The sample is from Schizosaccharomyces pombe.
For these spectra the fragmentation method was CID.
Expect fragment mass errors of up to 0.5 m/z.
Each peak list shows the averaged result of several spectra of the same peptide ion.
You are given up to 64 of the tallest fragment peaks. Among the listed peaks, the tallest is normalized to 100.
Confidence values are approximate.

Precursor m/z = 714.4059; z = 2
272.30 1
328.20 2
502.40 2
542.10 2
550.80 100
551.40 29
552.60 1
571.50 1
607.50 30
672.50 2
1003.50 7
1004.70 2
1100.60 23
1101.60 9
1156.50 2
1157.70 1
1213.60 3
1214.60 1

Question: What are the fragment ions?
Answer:
272.30 y2
328.20 b3
502.40 y8++
550.80 y9++
607.50 y10++
672.50 y5
1003.50 y8
1100.60 y9
1101.60 y9 isotope
1213.60 y10
1214.60 y10 isotope

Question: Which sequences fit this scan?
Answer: {"TILPPSFTWLPR": "99%"}

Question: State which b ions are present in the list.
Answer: b3.

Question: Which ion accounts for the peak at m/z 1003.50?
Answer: Peak m/z 1003.50 -> y8: the last 8 residues (PSFTWLPR), charge 1+.